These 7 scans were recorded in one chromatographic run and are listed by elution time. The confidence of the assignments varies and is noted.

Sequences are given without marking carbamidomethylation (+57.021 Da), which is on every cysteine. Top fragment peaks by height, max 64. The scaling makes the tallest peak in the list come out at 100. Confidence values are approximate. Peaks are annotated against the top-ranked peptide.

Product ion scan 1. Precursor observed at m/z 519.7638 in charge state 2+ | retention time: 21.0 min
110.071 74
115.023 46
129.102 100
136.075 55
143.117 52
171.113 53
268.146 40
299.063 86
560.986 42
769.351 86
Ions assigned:
mz,ion
769.351,y6+
171.113,b2+ +GL
143.117,a2+
136.075,immonium Y
Leading candidate: GLVENYSTR [0.90]
PTMs: none | Chemical formula: C44H71N13O16 | Precursor error: -1.1 ppm | Bond coverage: 2 of 8

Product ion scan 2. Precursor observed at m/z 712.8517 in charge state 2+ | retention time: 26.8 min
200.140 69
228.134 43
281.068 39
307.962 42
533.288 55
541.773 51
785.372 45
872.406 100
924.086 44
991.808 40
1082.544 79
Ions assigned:
mz,ion
533.288,y4+
785.372,y6+ +HD
872.406,y7+ +S
1082.544,y9+ +PI
541.773,y9++
228.134,b2+ +NL
200.140,a2+
Leading candidate: NLDPISHDNMIR [0.90]
PTMs: none | Chemical formula: C59H97N19O20S | Precursor error: +0.7 ppm | Bond coverage: 5 of 11

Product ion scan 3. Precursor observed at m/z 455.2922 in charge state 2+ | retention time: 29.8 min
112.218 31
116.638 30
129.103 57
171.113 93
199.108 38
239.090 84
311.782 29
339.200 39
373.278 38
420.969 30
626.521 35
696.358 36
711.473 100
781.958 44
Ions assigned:
mz,ion
373.278,y3+ +LLK
711.473,y6+ +IQP
199.108,b2+ +TP
129.103,y1-H2O+
171.113,a2+
339.200,internal-PIQ
Leading candidate: TPIQPLLK [0.25]

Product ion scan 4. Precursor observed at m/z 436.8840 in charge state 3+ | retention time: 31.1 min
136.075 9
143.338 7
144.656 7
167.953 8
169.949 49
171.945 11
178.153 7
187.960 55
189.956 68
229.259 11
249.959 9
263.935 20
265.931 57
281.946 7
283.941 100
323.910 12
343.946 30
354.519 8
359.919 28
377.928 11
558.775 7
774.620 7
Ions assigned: no ion series assigned
Leading candidate: not identified

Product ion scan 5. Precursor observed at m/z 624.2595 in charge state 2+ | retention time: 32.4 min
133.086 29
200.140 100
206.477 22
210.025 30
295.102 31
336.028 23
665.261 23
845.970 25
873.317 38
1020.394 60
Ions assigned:
mz,ion
1020.394,y9+
873.317,b8+
200.140,a2+
Leading candidate: LNDNDDEGNNK [0.60]

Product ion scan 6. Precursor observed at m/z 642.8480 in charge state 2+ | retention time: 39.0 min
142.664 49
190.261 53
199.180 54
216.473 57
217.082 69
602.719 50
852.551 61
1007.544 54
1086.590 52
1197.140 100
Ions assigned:
mz,ion
852.551,y7+
217.082,b2+ +SE
Leading candidate: SEDTHIVKSLR [0.50]

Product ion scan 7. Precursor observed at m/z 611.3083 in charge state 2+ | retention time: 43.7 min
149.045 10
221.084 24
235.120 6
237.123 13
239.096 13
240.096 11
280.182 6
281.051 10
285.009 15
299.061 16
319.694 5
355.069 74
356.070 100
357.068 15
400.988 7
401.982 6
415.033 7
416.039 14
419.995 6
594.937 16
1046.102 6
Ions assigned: no ion series assigned
Leading candidate: unidentified

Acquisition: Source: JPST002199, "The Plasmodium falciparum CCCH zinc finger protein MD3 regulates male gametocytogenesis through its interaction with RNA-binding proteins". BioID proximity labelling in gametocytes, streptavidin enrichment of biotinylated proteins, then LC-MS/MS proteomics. The peptides result from digestion with trypsin. Method used for fragmentation: HCD.